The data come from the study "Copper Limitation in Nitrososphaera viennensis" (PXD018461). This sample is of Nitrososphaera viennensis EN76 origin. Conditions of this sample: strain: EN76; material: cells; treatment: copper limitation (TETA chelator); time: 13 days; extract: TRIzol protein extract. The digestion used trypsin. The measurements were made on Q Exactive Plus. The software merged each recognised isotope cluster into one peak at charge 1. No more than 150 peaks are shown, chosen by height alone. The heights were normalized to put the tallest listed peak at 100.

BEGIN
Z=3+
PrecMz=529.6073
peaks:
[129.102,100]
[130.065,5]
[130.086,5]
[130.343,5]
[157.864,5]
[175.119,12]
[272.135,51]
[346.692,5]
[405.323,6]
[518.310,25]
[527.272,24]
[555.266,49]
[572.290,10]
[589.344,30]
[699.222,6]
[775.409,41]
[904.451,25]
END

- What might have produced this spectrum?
  RDPWKEGEAPFVR
Assignment confidence: very strong

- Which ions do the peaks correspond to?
  175.119 y(1), 272.135 b(2), 518.310 y(4), 527.272 a(4), 555.266 b(4), 589.344 y(5), 775.409 y(7), 904.451 y(8)

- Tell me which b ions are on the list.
  b2 and b4.